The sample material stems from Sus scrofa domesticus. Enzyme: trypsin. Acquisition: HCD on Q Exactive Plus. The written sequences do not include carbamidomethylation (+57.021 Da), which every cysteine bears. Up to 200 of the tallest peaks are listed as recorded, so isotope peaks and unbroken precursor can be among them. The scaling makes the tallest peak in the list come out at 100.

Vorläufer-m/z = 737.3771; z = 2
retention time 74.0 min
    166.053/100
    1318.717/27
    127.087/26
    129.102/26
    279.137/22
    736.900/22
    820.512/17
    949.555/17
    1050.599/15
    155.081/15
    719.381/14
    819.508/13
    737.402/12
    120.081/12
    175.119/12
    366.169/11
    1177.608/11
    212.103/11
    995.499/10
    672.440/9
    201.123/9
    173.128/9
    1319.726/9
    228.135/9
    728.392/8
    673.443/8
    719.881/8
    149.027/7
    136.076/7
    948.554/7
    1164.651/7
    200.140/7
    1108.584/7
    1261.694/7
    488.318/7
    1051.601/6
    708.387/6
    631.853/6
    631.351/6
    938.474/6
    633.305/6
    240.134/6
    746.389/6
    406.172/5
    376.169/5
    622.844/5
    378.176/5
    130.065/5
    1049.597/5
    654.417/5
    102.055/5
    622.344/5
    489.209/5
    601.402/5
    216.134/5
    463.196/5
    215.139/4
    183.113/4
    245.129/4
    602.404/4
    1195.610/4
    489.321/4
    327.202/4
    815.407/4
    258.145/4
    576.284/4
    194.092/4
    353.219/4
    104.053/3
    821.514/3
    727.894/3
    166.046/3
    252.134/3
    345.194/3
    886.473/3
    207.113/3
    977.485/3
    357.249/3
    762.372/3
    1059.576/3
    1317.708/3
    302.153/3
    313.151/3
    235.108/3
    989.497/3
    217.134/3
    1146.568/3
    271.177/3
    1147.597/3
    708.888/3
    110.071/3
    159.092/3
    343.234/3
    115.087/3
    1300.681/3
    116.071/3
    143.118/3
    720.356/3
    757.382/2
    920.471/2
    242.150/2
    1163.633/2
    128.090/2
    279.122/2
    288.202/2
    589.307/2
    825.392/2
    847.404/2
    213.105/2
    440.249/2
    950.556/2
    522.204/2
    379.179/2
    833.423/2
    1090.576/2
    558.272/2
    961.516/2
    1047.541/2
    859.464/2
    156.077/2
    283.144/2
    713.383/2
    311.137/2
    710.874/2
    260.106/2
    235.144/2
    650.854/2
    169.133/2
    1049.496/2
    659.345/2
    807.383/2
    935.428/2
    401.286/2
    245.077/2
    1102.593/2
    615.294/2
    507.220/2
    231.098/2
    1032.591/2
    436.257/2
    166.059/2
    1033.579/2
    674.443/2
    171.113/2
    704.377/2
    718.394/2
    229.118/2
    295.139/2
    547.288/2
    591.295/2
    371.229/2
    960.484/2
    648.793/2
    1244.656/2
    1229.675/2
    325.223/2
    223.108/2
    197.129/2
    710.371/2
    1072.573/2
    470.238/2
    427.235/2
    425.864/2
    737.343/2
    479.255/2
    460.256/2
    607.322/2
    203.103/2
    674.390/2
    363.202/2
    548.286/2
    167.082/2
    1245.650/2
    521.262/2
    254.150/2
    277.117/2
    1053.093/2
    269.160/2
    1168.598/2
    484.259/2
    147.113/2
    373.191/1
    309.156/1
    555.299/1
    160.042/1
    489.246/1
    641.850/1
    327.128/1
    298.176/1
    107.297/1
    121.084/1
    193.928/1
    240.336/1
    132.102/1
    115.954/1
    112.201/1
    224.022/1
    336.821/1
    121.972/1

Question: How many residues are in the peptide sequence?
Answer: 13 amino acid residues.

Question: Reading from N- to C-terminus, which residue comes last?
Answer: M, methionine.

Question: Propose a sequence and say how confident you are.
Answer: FSKPFMSLGISIM(ox)
Certainty: almost certain
Could also be: none

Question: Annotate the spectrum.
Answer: y1 = 166.05; y2 = 279.14; y3 = 366.17; y4 = 479.26; b2 = 235.11; b3 = 363.20; b4 = 460.26; b5 = 607.32; b7 = 825.39; b8 = 938.47; b9 = 995.50; b10 = 1108.58; b11 = 1195.61; y1-CH4SO = 102.06; y2-CH4SO = 215.14; y6-H2O = 631.35; b3-H2O = 345.19; b5-H2O = 589.31; b6-H2O = 720.36; b7-H2O = 807.38; b8-H2O = 920.47; b9-H2O = 977.49; b9-H2O^2+ = 489.25; b10-H2O = 1090.58; b11-H2O = 1177.61; a2 = 207.11; SLG-H2O internal = 240.13; SLG internal = 258.15; SLGI internal = 371.23; PFM internal = 376.17; PFMSL internal = 576.28; PFMSLG internal = 633.31; Imm-M = 104.05; Imm-F = 120.08; Imm-F isotope = 121.08

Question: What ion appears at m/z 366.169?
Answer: m/z 366.169: y3, the last 3 residues (SIM), charge 1+.

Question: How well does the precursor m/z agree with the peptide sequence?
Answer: The calculated m/z comes out at 737.3776, for an error of -0.7 ppm.

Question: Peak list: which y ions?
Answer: y1, y2, y3 and y4.